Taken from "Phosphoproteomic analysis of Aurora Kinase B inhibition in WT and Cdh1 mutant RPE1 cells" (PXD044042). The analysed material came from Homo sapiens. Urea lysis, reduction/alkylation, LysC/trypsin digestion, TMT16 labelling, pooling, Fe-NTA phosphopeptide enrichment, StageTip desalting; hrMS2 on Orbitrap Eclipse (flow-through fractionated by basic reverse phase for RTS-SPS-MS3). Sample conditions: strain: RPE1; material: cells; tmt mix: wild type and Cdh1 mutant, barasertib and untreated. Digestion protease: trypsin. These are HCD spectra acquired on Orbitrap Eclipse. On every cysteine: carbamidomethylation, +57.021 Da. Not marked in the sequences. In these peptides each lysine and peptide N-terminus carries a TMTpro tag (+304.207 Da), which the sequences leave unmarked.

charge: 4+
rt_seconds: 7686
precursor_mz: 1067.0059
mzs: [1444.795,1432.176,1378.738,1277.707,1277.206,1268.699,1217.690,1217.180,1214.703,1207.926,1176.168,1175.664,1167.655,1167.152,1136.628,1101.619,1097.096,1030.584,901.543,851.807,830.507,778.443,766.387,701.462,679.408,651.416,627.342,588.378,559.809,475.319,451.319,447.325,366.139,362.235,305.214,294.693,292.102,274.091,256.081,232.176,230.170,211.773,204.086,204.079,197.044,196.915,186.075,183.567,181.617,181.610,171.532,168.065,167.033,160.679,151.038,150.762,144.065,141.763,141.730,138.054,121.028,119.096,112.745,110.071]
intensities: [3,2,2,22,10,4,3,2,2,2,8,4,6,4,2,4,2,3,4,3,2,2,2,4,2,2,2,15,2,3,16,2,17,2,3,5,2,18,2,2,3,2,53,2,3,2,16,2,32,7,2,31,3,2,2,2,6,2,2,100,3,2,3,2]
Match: GLGFN[Glycan:HexNAc4Hex5NeuAc1]LTELAEAEIHK at M+1
Assignment confidence: 90%
Other candidates: -
PTMs: an N-glycan of composition HexNAc4Hex5NeuAc1 on N5
Molecular formula: C167[13C]14H293N27[15N]4O84
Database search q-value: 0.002
Neutral mass: 4263.994 Da (M+1 peak)
Residues whose order the peaks leave open: G3-F4, N5-L6, T7-E8
Fragment ions:
m/z 110.071: H immonium
m/z 138.054: ox HexNAc fragment
m/z 144.065: ox HexNAc fragment
m/z 168.065: ox HexNAc-2H2O
m/z 186.075: ox HexNAc-H2O
m/z 204.086: ox HexNAc
m/z 274.091: ox NeuAc-H2O
m/z 292.102: ox NeuAc
m/z 294.693: y2++
m/z 305.214: cleaved tag
m/z 362.235: b1
m/z 366.139: ox HexHexNAc
m/z 447.325: a2
m/z 451.319: y1
m/z 475.319: b2
m/z 588.378: y2
m/z 651.416: a4
m/z 679.408: b4
m/z 701.462: y3
m/z 830.507: y4
m/z 851.807: Y1+++
m/z 901.543: y5
m/z 1030.584: y6
m/z 1101.619: y7
m/z 1136.628: b8
m/z 1175.664: Y0++
m/z 1176.168: Y0++ isotope
m/z 1214.703: y8
m/z 1277.206: Y1++
m/z 1277.707: Y1++ isotope
m/z 1378.738: Y2++
m/z 1444.795: y10